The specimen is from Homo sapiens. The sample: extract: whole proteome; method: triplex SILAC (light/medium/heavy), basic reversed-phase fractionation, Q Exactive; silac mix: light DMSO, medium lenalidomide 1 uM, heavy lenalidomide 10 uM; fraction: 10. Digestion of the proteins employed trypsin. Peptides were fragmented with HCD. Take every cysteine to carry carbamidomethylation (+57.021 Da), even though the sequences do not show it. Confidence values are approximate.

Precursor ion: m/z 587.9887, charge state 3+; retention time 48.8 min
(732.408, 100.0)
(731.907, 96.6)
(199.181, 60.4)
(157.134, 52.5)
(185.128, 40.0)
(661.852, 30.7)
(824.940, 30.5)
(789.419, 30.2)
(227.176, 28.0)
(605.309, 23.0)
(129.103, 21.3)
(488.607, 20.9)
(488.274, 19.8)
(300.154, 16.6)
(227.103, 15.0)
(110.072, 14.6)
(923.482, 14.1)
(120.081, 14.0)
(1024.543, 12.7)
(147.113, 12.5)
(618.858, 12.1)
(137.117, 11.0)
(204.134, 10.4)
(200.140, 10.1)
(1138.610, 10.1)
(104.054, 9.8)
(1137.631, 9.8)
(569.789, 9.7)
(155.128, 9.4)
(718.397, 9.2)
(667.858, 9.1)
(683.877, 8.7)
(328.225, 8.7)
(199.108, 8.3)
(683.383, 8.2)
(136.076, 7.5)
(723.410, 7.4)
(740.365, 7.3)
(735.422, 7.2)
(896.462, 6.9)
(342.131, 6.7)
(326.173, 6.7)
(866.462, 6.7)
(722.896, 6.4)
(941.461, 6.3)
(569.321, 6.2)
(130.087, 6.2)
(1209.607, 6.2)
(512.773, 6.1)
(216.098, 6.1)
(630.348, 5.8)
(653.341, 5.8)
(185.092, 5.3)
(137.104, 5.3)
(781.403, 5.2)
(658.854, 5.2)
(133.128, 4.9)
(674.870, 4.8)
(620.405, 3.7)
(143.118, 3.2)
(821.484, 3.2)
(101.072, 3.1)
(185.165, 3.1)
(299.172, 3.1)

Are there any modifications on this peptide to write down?
No.

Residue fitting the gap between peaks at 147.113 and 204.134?
A gap of 57.021 fits glycine (G), residue mass 57.021.

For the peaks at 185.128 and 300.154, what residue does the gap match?
For a gap of 115.026, the match is aspartate (D), with residue mass 115.027.

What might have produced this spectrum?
{"LADPEVLKRPEYFGK": "99%"}

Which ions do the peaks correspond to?
147.113 -> y1; 204.134 -> y2; 740.365 -> y6; 896.462 -> y7; 1024.543 -> y8; 512.773 -> y8++; 1137.631 -> y9; 569.321 -> y9++; 618.858 -> y10++; 683.383 -> y11++; 731.907 -> y12++; 488.274 -> y12+++; 789.419 -> y13++; 824.940 -> y14++; 185.128 -> b2; 300.154 -> b3; 129.103 -> y1-H2O; 130.087 -> y1-NH3; 674.870 -> y11-NH3++; 722.896 -> y12-H2O++; 157.134 -> a2; 199.108 -> internal PE-CO; 227.103 -> internal PE; 326.173 -> internal PEV; 342.131 -> internal DPE; 120.081 -> imm. F; 136.076 -> imm. Y; 488.607 -> y12+++ isotope; 732.408 -> y12++ isotope